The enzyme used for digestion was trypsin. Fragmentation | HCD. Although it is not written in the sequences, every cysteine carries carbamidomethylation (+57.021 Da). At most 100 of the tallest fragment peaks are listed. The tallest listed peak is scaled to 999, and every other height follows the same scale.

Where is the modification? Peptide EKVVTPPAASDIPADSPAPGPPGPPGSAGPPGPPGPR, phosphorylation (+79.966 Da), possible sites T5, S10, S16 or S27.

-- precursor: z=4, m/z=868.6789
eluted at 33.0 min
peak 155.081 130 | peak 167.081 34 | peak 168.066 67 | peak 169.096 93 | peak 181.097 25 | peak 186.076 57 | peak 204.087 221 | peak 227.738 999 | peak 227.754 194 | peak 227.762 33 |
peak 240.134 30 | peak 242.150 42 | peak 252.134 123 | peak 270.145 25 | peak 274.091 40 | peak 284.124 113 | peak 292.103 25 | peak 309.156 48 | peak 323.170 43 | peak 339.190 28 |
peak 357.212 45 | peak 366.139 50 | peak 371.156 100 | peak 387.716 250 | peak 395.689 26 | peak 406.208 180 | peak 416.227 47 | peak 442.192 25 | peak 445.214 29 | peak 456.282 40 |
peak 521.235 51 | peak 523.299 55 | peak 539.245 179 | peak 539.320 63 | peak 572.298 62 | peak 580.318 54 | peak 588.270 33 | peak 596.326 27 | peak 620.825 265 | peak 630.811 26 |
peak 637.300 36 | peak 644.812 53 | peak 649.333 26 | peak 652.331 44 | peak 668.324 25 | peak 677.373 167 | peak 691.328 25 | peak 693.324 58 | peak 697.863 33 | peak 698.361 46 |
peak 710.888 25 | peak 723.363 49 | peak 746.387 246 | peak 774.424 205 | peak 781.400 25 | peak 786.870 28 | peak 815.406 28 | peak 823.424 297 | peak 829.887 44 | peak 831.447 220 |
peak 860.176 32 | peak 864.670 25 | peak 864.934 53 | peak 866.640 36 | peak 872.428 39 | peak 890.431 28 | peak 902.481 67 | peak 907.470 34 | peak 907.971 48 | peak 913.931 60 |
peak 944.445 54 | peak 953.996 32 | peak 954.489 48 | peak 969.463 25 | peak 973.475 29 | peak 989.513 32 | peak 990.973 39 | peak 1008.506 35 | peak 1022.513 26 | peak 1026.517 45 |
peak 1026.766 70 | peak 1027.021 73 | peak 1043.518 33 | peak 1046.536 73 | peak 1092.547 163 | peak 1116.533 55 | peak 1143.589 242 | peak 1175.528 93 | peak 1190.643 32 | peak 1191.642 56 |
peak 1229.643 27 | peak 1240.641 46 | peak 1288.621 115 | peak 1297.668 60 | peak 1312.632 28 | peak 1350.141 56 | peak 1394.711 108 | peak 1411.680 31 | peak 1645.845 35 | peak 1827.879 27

Modification at T5 explains b5 at 637.300 and b9 at 973.475; modification at S10 does not. The signal assigned to y25²⁺ at 1092.547, b11 at 1175.528 and b12 at 1288.621 is compatible with T5 and not with S16. Take y14²⁺ at 620.825, y19²⁺ at 823.424 and y13 at 1143.589: this evidence fits T5 and not S27. The modification is located at T5, i.e. EKVVT[Phospho]PPAASDIPADSPAPGPPGPPGSAGPPGPPGPR.

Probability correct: 0.98
Peak annotations: 823.424 y19²⁺; 620.825 y14²⁺; 387.716 y8²⁺; 746.387 y17²⁺; 1143.589 y13; 831.447 y9; 774.424 y8; 406.208 int(PGPPG); 539.245 int(PPAASD); 677.373 y7; 1092.547 y25²⁺; 155.081 int(PG); 252.134 int(PGP); 1288.621 b12; 284.124 int(PAD); 1394.711 y16; 371.156 int(PADS); 1175.528 b11; 169.096 int(PA); 1046.536 y12; 902.481 y10; 539.320 b5-H3PO4; 572.298 y13²⁺; 913.931 b18²⁺; 1297.668 y15; 1116.533 b23²⁺; 523.299 y5; 580.318 y6; 644.812 b12²⁺; 907.971 y21²⁺ 13C; 309.156 int(GPPG); 416.227 y9²⁺; 1240.641 y14; 698.361 y16²⁺ 13C; 357.212 b3; 829.887 b16²⁺; 323.170 int(PAPG); 456.282 b4; 990.973 b20²⁺; 637.300 b5; 1645.845 y19; 1008.506 y23²⁺; 907.470 y21²⁺; 588.270 b11²⁺; 697.863 y16²⁺; 1190.643 b12-H3PO4; 989.513 y11; 240.134 b2-H2O; 973.475 b9; 339.190 y7²⁺; 649.333 y15²⁺; 442.192 int(PAASD)